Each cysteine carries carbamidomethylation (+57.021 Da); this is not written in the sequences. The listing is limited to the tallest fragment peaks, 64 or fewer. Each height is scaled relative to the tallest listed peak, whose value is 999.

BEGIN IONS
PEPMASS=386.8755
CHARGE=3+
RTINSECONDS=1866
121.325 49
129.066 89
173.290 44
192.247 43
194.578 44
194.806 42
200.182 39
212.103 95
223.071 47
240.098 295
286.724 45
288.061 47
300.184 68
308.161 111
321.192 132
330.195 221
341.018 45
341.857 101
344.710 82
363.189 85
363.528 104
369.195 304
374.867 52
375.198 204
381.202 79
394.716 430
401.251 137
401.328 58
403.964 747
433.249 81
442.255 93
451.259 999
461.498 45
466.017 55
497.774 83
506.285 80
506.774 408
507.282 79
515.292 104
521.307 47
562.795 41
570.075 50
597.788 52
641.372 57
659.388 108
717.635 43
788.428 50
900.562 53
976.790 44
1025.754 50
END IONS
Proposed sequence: EQLEK(succ)QRK
Assignment confidence: likely
Could also be: EQLEKQRK(succ), long shot
Localization is not certain.
From protein: F(1)-ATPase inhibitor IF(1), mitochondrial (INH1, P01097)
Explained peaks for the first candidate:
mz,ion
451.259,y6(2+)
394.716,y5(2+)
506.774,y7-NH3(2+)
240.098,b2-H2O
330.195,y4(2+)
659.388,y4
515.292,y7(2+)
442.255,y6-H2O(2+)
506.285,y7-H2O(2+)
381.202,p-NH3(3+)
641.372,y4-H2O
788.428,y5

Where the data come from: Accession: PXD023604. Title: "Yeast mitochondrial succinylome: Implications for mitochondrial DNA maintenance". Organism(s): Saccharomyces cerevisiae. The study maps lysine succinylation of proteins in purified mitochondria of Saccharomyces cerevisiae. Mitoplasts from wild type and an LSC1 deletion strain (succinyl-CoA ligase subunit) were analysed in biological triplicates, with anti-succinyllysine enrichment and a protein background aliquot. Proteins were cut into peptides with trypsin. The instrument was LTQ Orbitrap Elite, and the fragmentation method was HCD.